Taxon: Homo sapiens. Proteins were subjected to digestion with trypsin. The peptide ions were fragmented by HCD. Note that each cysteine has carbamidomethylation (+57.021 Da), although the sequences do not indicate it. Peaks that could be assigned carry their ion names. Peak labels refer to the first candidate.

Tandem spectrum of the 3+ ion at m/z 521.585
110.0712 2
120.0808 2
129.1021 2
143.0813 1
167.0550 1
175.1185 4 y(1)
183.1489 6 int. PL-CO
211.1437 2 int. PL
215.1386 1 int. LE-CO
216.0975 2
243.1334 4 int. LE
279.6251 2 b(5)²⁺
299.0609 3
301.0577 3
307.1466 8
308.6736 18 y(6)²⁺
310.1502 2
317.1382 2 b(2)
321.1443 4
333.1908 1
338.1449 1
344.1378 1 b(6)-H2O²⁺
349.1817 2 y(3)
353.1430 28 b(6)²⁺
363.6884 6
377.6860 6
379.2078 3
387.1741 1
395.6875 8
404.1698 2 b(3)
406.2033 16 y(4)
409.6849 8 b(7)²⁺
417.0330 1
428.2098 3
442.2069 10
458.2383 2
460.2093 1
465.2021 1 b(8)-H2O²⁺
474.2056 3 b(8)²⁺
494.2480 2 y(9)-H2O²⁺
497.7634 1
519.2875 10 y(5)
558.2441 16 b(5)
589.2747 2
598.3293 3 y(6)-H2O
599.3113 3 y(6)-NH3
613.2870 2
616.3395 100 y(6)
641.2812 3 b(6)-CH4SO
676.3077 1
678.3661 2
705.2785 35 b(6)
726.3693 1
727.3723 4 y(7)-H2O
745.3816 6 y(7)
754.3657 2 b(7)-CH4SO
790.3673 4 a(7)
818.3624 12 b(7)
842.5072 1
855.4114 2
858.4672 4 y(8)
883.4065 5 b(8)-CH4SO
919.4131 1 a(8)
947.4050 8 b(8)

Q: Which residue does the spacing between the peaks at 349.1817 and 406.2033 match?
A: The gap is 57.0216, which matches glycine (G), residue mass 57.0215.

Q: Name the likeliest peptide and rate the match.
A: CRSPGM[+15.9949]LEPLGSSR
Confidence in the match: 0.99

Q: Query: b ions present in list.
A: b2, b3, b5, b6, b7 and b8.